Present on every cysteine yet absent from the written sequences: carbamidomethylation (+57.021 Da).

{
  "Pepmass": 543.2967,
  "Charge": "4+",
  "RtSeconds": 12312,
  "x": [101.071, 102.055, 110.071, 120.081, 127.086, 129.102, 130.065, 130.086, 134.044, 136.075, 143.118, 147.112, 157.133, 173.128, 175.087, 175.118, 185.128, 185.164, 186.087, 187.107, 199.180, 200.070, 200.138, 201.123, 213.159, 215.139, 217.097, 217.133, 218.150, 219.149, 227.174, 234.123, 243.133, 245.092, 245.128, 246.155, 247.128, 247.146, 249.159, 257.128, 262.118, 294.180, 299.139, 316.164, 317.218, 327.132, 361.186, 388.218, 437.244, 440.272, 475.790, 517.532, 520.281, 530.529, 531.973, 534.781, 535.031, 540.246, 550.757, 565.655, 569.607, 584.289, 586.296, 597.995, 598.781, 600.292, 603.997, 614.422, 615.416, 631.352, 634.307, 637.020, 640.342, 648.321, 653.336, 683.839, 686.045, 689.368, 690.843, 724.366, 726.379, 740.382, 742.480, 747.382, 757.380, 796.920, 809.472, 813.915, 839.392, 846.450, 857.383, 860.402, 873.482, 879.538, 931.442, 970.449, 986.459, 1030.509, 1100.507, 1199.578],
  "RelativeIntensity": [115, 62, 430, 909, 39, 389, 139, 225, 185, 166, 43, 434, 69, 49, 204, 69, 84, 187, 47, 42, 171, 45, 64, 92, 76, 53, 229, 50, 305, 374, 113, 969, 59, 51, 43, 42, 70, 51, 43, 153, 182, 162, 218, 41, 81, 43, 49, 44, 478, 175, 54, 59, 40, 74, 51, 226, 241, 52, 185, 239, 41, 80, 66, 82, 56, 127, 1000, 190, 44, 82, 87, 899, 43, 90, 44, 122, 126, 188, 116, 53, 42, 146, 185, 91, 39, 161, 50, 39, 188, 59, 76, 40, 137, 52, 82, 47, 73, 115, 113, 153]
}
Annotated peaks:
y1 +K 147.112
y2 +A 218.150
y3 +V 317.218
y6 +ALL 614.422
y7 +Q 742.480
y8 +H 879.538
y8(2+) 440.272
y9(2+) +A 475.790
y15(3+) 531.973
y16(3+) +T 565.655
y17(3+) +D 603.997
y18(3+) +V 637.020
y19(3+) +F 686.045
b2 +NF 262.118
b3 +V 361.186
y1-18 129.102
y1-17 130.086
y2-18 200.138
y2-17 201.123
b2-17 245.092
a2 234.123
int. AL-28 157.133
int. AL 185.128
int. LV-28 185.164
int. LL-28 199.180
int. LV 213.159
int. LL 227.174
imm Q 101.071
imm H 110.071
imm F 120.081
Rank 1: NFVDTVRDTTAAHQALLVAK
Reliability: 99%
Other possibilities: none found
Molecular formula: C95H156N28O30 | Theoretical neutral mass: 2169.1542 Da | Precursor error: +1.6 ppm | Share of listed intensity explained: 53% | Species: Homo sapiens | Order taken from the database: V6-A11, A15-L17

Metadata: The sample originates from Homo sapiens. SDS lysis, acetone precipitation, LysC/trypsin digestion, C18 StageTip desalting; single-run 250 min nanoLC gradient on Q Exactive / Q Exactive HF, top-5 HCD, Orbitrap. Conditions of this sample: material: primary fallopian tube epithelial cells. Digestion of the proteins employed trypsin. The peptide ions were fragmented by HCD.